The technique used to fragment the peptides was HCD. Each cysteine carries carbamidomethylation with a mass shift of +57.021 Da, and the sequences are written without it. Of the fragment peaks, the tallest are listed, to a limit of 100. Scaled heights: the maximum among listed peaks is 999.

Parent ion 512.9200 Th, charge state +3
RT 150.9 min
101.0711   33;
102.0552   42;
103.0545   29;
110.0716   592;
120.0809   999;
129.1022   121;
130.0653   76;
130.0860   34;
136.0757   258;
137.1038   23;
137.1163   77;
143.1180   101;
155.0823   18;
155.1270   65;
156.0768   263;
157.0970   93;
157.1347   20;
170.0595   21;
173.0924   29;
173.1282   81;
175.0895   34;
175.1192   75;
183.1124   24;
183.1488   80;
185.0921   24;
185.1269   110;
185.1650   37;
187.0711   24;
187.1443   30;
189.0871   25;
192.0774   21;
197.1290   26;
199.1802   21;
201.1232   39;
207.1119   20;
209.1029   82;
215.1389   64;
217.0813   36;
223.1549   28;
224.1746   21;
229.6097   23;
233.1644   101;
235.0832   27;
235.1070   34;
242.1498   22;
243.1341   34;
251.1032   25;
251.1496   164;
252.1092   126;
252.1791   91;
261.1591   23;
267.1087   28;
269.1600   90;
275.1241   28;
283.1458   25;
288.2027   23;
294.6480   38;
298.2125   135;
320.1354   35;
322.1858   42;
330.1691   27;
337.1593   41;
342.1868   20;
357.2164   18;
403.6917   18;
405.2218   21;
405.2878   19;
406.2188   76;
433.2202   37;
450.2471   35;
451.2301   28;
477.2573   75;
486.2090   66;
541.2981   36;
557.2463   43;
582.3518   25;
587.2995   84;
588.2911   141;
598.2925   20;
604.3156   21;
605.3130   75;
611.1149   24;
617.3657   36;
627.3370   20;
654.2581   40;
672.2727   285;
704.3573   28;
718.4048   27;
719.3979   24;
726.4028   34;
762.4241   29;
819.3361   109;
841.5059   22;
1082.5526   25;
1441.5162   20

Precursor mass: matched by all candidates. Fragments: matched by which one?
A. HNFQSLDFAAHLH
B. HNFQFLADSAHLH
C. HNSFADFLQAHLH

C, HNSFADFLQAHLH. b and y ions matched: 5 for A, 5 for B and 11 for C.

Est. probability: 0.99
Fragment matches: {"101.0711": "Imm-Q", "110.0716": "Imm-H", "120.0809": "Imm-F", "156.0768": "y1", "187.0711": "int. AD", "207.1119": "int. SF-CO", "209.1029": "int. AH", "233.1644": "int. FL-CO", "235.0832": "b2-NH3", "235.1070": "int. SF", "242.1498": "int. LQ", "251.1496": "y2-H2O", "252.1092": "b2", "261.1591": "int. FL", "269.1600": "y2", "294.6480": "y5-NH3(2+)", "322.1858": "int. AHL", "337.1593": "int. QAH", "406.2188": "y3", "450.2471": "int. LQAH", "477.2573": "y4", "486.2090": "b4", "557.2463": "b5", "588.2911": "y5-NH3", "605.3130": "y5", "654.2581": "b6-H2O", "672.2727": "b6", "718.4048": "y6", "819.3361": "b7"}